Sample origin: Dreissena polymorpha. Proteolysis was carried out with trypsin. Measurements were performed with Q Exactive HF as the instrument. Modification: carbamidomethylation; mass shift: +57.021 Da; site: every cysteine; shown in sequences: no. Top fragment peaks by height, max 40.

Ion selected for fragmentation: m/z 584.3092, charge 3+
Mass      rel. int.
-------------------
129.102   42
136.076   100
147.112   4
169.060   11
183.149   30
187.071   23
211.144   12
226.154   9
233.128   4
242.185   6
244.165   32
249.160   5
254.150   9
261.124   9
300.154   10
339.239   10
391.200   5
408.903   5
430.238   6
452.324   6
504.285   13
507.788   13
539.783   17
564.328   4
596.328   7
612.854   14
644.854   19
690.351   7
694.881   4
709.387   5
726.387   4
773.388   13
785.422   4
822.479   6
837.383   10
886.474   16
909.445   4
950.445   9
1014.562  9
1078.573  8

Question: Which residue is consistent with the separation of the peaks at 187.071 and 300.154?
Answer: The two peaks differ by 113.083; this matches leucine or isoleucine (L/I), residue mass 113.084.

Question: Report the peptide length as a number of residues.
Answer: Peptide length = 15 residues.

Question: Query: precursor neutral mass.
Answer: (m/z − 1.00728) × 3 = 1749.906 Da.

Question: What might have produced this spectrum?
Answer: EGIYPIKIM[+15.9949]ADLM[+15.9949]PK
Probability: 99%

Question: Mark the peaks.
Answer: 129.102 y1-H2O, 136.076 Y immonium, 147.112 y1, 169.060 b2-H2O, 183.149 int PI-CO, 187.071 b2, 211.144 int PI, 226.154 y2-H2O, 233.128 int YP-CO, 242.185 int IK, 244.165 y2, 261.124 int YP, 300.154 b3, 339.239 int PIK, 391.200 y3, 452.324 int PIKI, 504.285 y4, 507.788 y9-CH4SO^2, 539.783 y9^2, 564.328 y10-CH4SO^2, 596.328 y10^2, 612.854 y11-CH4SO^2, 644.854 y11^2, 690.351 y6, 726.387 y12^2, 773.388 y7-CH4SO, 837.383 y7, 886.474 y8-CH4SO, 1014.562 y9-CH4SO, 1078.573 y9